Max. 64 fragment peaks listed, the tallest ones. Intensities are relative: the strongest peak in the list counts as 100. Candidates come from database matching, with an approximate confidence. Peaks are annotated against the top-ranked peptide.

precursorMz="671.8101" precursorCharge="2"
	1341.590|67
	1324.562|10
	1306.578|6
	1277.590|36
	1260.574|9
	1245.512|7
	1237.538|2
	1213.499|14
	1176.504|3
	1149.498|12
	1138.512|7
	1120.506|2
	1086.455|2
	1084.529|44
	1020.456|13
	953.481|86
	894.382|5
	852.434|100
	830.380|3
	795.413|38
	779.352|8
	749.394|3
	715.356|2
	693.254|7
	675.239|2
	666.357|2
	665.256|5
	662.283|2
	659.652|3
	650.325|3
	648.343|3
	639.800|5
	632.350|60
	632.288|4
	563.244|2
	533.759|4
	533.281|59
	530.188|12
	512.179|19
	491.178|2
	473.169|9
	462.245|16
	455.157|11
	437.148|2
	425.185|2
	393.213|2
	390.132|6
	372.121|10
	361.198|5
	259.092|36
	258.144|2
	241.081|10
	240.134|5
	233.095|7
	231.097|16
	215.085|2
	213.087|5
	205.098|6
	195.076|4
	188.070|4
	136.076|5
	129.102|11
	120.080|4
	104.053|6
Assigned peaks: y1 205.10; y2 361.20; y3 462.25; y4 533.28; y5 632.35; y6 795.41; y7 852.43; y8 953.48; y9 1084.53; b2 259.09; b3 390.13; b4 491.18; b10 1138.51; y9-H2O^2 533.76; b2-H2O 241.08; b3-H2O 372.12; b4-H2O 473.17; b5-H2O 530.19; b6-H2O 693.25; b10-H2O 1120.51; a2 231.10; internal MT-H2O 215.09; internal MT 233.10; imm(M) 104.05; imm(Y) 136.08
Assignment: EEMTGYVATRW
Estimated probability: 0.99
Modified residues: none
Elemental formula: C59H87N15O19S
Theoretical neutral mass: 1341.6023 Da
Precursor error: +2.5 ppm
Matched intensity: 64%
Source protein: Mitogen-activated protein kinase 11 (MAPK11, Q15759)
Organism: Homo sapiens
Precursor neutral mass: 1341.606 Da
Order not shown by the fragments: none

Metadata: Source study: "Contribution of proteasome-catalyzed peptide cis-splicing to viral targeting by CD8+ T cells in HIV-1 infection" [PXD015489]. Species: Homo sapiens. The workflow contained no protease digestion step. Instrument = Orbitrap Fusion Lumos.